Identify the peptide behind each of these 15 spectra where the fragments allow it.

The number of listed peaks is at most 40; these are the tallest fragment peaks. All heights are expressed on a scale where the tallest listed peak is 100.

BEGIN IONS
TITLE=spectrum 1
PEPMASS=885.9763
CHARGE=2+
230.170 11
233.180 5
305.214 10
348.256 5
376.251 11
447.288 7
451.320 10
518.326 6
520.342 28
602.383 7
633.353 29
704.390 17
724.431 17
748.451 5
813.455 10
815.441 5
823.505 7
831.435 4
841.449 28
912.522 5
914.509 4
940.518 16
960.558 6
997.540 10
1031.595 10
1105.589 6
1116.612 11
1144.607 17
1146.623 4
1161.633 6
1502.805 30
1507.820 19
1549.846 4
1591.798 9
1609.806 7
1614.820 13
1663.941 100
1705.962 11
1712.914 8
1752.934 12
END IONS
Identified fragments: no assignments
Peptide: no peptide assigned
Precursor neutral mass: 1769.938 Da

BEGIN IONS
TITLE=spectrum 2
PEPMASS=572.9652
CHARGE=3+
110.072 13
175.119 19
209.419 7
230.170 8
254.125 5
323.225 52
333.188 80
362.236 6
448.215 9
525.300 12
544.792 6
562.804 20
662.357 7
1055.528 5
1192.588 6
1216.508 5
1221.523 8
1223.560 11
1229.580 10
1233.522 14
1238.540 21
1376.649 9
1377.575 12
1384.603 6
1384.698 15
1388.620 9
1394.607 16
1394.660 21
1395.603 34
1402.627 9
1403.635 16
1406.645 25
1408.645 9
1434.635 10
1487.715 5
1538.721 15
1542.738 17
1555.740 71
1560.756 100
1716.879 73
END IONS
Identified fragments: no assignments
Peptide: no peptide assigned
Precursor neutral mass: 1715.874 Da

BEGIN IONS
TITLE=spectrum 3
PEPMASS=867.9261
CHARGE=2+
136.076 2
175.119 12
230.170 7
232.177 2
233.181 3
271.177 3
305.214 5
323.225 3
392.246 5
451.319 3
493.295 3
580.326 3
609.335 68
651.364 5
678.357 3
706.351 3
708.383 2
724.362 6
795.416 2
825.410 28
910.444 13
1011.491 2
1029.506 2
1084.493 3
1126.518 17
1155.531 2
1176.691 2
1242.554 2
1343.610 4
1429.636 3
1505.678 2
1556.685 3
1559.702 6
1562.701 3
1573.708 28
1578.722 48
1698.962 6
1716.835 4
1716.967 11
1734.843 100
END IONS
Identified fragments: {"imm Y": 136.076, "y1": 175.119, "y2-NH3": 271.177, "tag ion": 305.214, "b1": 392.246, "b2": 493.295, "b3": 580.326, "y5": 609.335, "b4": 651.364, "y6-H2O": 706.351, "b5": 708.383, "y6": 724.362, "b6": 795.416, "y7": 825.410, "b7": 910.444, "b8": 1011.491, "y10": 1084.493, "b9": 1126.518, "y11": 1155.531, "y12": 1242.554, "y13": 1343.610, "b12-H2O": 1429.636, "precursor": 1734.843}
Peptide: (tmtpro)-STSAGSDTN(deam)ASYLR, very high
Cleavages seen: 10 of 13; From protein: Ankyrin-3 isoform X13 (ANK3, A0A9F2R382); Precursor neutral mass: 1733.838 Da

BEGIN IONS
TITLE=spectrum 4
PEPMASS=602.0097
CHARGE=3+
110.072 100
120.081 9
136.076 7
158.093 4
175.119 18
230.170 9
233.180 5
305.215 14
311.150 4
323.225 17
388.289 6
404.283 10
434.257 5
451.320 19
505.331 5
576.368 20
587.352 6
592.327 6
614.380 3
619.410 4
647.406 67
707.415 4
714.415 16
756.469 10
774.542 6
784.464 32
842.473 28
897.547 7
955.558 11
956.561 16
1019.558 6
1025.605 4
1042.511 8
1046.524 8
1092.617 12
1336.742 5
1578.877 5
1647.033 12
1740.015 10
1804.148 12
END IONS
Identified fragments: {"imm H": 110.072, "y1-NH3": 158.093, "y1": 175.119, "tag ion": 305.215, "b1": 404.283, "b2": 505.331, "b3": 576.368, "a4": 619.410, "b4": 647.406, "y6-CH4SO": 714.415, "a5": 756.469, "b5": 784.464, "y7-CH4SO": 842.473, "b6": 897.547, "y8-CH4SO": 955.558, "y8-CH4SO 13C": 956.561, "y8": 1019.558, "b7": 1025.605, "y9-CH4SO": 1092.617}
Peptide: (tmtpro)-VTAAHLQTM(ox)LLER isolated at M+1, very high
Cleavages seen: 8 of 12; From protein: Unconventional myosin-XVIIIb (MYO18B, A0A9F3QTZ1); Precursor neutral mass: 1803.007 Da (M+1 peak)

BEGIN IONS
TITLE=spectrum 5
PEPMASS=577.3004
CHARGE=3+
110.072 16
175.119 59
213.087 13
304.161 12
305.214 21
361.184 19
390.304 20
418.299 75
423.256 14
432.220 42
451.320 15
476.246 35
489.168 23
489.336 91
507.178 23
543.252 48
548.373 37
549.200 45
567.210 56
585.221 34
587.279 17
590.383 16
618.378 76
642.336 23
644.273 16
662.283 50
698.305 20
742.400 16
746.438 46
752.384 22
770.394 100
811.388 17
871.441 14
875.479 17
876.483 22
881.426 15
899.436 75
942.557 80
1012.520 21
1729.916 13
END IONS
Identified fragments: {"y1": 175.119, "y2": 304.161, "tag ion": 305.214, "a1": 390.304, "b1": 418.299, "y4": 476.246, "b2": 489.336, "y5-H2O": 587.279, "b3": 642.336, "a4": 742.400, "b4-H2O": 752.384, "b4": 770.394, "a5": 871.441, "b5-H2O": 881.426, "b5": 899.436, "b6": 1012.520}
Peptide: (tmtpro)-LAEQELLEATER and an aluminium ion in place of three protons (+23.958 Da), position not fixed by the fragments, high
From protein: Myosin heavy chain, cardiac muscle isoform isoform X3 (LOC103050634, A0A9F2QWV4); Precursor neutral mass: 1728.879 Da

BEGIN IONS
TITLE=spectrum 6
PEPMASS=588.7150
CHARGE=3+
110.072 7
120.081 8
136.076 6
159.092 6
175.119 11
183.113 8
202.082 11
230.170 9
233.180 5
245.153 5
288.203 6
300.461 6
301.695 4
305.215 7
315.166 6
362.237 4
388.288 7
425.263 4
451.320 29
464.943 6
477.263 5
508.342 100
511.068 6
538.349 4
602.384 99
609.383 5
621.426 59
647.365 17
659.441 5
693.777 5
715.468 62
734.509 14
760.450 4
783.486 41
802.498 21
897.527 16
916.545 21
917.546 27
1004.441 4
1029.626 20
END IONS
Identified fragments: {"int SN": 202.082, "tag ion": 305.215, "int LSN": 315.166, "y1": 451.320, "y2": 508.342, "b3": 602.384, "y3": 621.426, "b4": 715.468, "y4": 734.509, "b5": 802.498, "b6": 916.545, "b6 13C": 917.546, "b7": 1029.626}
Peptide: (tmtpro)-SPLLSNLLLGK(tmtpro) isolated at M+1, very high
Cleavages seen: 8 of 10; From protein: Elongation factor Ts, mitochondrial (TSFM, A0A9F2REG5); Precursor neutral mass: 1763.123 Da (M+1 peak)

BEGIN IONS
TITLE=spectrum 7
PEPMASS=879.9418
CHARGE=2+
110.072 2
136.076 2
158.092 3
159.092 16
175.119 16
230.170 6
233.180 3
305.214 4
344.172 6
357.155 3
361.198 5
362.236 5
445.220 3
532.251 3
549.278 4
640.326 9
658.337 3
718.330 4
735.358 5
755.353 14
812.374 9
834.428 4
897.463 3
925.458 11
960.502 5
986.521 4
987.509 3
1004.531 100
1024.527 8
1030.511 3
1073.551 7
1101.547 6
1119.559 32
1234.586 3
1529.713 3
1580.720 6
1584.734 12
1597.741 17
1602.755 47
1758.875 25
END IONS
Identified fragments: {"imm Y": 136.076, "y1-NH3": 158.092, "imm W": 159.092, "y1": 175.119, "tag ion": 305.214, "y2-NH3": 344.172, "y2": 361.198, "b1": 362.236, "y3-NH3": 445.220, "y4-NH3": 532.251, "y4": 549.278, "b3": 640.326, "y5-NH3": 718.330, "y5": 735.358, "b4": 755.353, "b5": 812.374, "y6": 834.428, "a6": 897.463, "b6": 925.458, "y8-H2O": 986.521, "y8-NH3": 987.509, "y8": 1004.531, "b7": 1024.527, "y9-H2O": 1101.547, "y9": 1119.559, "y10": 1234.586, "precursor": 1758.875}
Peptide: (tmtpro)-GYDN(deam)GIVWSTWR, very high
Cleavages seen: 10 of 11; From protein: Fibrinogen gamma chain (FGG, A0A9F3QUW8); Precursor neutral mass: 1757.869 Da

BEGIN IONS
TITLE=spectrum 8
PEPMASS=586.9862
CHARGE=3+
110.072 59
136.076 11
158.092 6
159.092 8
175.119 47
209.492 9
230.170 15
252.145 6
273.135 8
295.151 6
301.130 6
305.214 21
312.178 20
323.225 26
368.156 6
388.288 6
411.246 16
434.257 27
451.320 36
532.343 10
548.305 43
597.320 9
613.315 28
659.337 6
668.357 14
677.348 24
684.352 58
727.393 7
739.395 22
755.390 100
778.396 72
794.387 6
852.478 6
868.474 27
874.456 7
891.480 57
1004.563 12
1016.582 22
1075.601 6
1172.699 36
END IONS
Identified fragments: no assignments
Peptide: no peptide assigned
Precursor neutral mass: 1757.937 Da

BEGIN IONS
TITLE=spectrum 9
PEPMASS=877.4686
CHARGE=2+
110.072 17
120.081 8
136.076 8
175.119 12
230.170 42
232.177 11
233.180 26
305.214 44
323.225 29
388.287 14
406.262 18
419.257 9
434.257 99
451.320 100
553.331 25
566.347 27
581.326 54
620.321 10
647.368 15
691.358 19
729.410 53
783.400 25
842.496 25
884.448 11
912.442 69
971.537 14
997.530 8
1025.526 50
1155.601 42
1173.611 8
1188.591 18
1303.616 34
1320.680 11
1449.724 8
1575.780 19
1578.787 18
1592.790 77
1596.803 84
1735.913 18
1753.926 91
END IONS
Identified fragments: {"imm F": 120.081, "imm Y": 136.076, "tag ion": 305.214, "a1": 406.262, "b1": 434.257, "y1": 451.320, "a2": 553.331, "y2": 566.347, "b2": 581.326, "y3": 729.410, "b3": 783.400, "y4": 842.496, "a4": 884.448, "b4": 912.442, "y5": 971.537, "a5": 997.530, "b5": 1025.526, "y6-H2O": 1155.601, "y6": 1173.611, "b6": 1188.591, "b7": 1303.616, "y7": 1320.680, "precursor": 1753.926}
Peptide: (tmtpro)-EFW(ox)EIYDK(tmtpro), high
Cleavages seen: 7 of 7; From protein: Annexin (ANXA6, A0A9F2NVL4); Precursor neutral mass: 1752.923 Da

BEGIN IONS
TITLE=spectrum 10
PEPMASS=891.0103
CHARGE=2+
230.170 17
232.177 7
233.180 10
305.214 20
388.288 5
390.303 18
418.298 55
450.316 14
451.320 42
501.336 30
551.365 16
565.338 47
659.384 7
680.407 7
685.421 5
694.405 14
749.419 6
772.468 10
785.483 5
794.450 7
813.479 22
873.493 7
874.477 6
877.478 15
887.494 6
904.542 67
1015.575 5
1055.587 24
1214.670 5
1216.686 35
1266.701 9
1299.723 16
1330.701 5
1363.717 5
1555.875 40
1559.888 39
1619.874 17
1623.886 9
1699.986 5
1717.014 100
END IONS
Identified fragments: {"tag ion": 305.214, "a1": 390.303, "b1": 418.298, "y1": 451.320, "b2-CH4SO": 501.336, "b2": 565.338, "b4-CH4SO": 685.421, "y3": 694.405, "b4": 749.419, "b5-CH4SO": 813.479, "b5": 877.478, "y5": 904.542, "y6-NH3": 1015.575, "y8": 1216.686, "b9-CH4SO": 1266.701, "y9-CH4SO": 1299.723, "b9": 1330.701, "y9": 1363.717}
Peptide: (tmtpro)-LM(ox)PSQPLQN(deam)K(tmtpro), moderate; (tmtpro)-LM(ox)PSQPLQ(deam)NK(tmtpro), very low
From protein: Uncharacterized protein C6orf136 homolog (CUNH6orf136, A0A9F2R520); Precursor neutral mass: 1780.006 Da

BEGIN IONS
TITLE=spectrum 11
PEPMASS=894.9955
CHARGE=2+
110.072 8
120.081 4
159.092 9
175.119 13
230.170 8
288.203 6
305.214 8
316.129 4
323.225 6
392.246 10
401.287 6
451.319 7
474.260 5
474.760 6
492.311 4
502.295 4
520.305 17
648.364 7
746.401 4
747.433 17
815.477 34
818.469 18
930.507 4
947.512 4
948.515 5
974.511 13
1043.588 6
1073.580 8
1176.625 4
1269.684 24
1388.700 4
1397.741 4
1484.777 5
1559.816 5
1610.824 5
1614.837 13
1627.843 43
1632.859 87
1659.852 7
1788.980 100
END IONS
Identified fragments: {"imm W": 159.092, "y1": 175.119, "y2": 288.203, "tag ion": 305.214, "b1": 392.246, "y3": 401.287, "a2": 492.311, "b2-H2O": 502.295, "b2": 520.305, "b4": 746.401, "y6": 815.477, "y7": 930.507, "b6": 974.511, "y8": 1043.588, "b7": 1073.580, "y10": 1269.684, "b9": 1388.700, "y11": 1397.741, "precursor": 1788.980}
Peptide: (tmtpro)-SQPEIDVWEILR, very high
Cleavages seen: 9 of 11; From protein: Myosin-binding protein C, cardiac-type-like (LOC103067958, A0A9F2R9T7); Precursor neutral mass: 1787.976 Da

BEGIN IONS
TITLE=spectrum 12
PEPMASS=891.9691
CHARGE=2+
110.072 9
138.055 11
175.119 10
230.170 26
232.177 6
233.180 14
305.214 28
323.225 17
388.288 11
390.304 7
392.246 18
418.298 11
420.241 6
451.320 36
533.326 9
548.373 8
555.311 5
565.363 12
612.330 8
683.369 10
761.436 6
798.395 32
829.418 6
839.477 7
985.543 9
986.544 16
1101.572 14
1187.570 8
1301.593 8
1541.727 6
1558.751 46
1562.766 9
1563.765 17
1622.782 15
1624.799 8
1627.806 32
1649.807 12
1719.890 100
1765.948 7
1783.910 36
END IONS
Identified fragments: {"tag ion": 305.214, "b1": 392.246, "y1": 451.320, "b2": 555.311, "y2": 565.363, "b3": 612.330, "b4": 683.369, "b5": 798.395, "y5": 985.543}
Peptide: (tmtpro)-SYGAN(deam)FSWNK(tmtpro), very high
Cleavages seen: 7 of 9; From protein: NADH dehydrogenase [ubiquinone] iron-sulfur protein 4, mitochondrial (NDUFS4, A0A9F2R251); Precursor neutral mass: 1781.924 Da

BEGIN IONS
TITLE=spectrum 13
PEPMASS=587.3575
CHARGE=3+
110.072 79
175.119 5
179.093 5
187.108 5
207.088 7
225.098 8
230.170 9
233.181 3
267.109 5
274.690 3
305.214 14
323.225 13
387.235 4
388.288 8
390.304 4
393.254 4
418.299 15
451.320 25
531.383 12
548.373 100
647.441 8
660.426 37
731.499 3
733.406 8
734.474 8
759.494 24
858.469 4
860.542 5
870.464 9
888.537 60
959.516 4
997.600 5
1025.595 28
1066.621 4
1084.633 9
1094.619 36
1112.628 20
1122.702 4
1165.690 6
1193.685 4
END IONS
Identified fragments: {"imm H": 110.072, "int SV": 187.108, "int HS-H2O": 207.088, "int HS": 225.098, "int EH": 267.109, "y2^2+": 274.690, "tag ion": 305.214, "a1": 390.304, "b1": 418.299, "y1": 451.320, "b2": 531.383, "y2": 548.373, "y3": 647.441, "b3": 660.426, "a4": 731.499, "y4": 734.474, "b4": 759.494, "a5": 860.542, "b5": 888.537, "a6": 997.600, "b6": 1025.595, "a7": 1084.633, "b7-H2O": 1094.619, "b7": 1112.628, "b8-H2O": 1193.685}
Peptide: (tmtpro)-LIEVEHSVPK(tmtpro) isolated at M+1, very high
Cleavages seen: 9 of 9; From protein: Insulin-like growth factor 2 mRNA-binding protein 3 (IGF2BP3, A0A9F2KWG3); Precursor neutral mass: 1759.051 Da (M+1 peak)

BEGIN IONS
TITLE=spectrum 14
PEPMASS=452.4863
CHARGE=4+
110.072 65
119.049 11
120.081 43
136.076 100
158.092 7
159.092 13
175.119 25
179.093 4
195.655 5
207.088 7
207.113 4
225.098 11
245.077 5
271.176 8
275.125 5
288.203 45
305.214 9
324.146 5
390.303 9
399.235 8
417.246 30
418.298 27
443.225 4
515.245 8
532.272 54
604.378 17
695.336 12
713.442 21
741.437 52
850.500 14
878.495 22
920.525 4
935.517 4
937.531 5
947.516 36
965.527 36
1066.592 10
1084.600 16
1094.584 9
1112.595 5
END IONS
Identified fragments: {"imm H": 110.072, "imm F": 120.081, "imm Y": 136.076, "y1-NH3": 158.092, "imm W": 159.092, "y1": 175.119, "int HS-H2O": 207.088, "int HS": 225.098, "int N(deam)E": 245.077, "y2-NH3": 271.176, "int HH": 275.125, "y2": 288.203, "tag ion": 305.214, "int WH": 324.146, "a1": 390.303, "y3-H2O": 399.235, "y3": 417.246, "b1": 418.298, "y4-NH3": 515.245, "y4": 532.272, "b2": 604.378, "y5": 695.336, "a3": 713.442, "b3": 741.437, "a4": 850.500, "b4": 878.495, "a5": 937.531, "b5-H2O": 947.516, "b5": 965.527, "a6": 1084.600, "b6-H2O": 1094.584, "b6": 1112.595}
Peptide: (tmtpro)-IWHHSFYN(deam)ELR, very high
Cleavages seen: 10 of 10; Precursor neutral mass: 1805.916 Da

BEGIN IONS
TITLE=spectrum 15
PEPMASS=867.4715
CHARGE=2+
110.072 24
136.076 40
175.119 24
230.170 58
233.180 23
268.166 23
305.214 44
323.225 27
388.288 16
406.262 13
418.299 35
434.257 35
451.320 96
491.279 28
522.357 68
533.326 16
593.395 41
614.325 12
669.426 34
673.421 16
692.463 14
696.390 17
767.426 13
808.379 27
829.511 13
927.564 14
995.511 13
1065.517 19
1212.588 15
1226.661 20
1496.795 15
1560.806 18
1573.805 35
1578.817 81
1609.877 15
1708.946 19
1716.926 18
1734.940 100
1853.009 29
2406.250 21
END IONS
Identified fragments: {"tag ion": 305.214, "a1": 406.262, "b1": 434.257, "y1": 451.320, "b2": 491.279, "y2": 522.357, "y3": 669.426, "b4": 808.379, "b7": 1065.517, "b8": 1212.588}
Peptide: (tmtpro)-EGW(ox)DSGIFAK(tmtpro), moderate
Precursor neutral mass: 1732.928 Da

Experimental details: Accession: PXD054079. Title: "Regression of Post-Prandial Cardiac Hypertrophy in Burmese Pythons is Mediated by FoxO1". The sample was taken from Python bivittatus. The study asks how post-prandial cardiac hypertrophy in Burmese pythons regresses during fasting after a meal. Python ventricular tissue from several feeding timepoints (2 pythons per timepoint, 2 preparations per ventricle) was profiled by TMT-based proteomics alongside transcriptomics, and FoxO1 function was tested in cultured cardiomyocytes treated with post-fed python plasma. The peptides come from proteins digested with trypsin. Data acquired on Q Exactive HF-X. Fragment peaks have been charge-reduced to 1+ wherever their charge could be determined.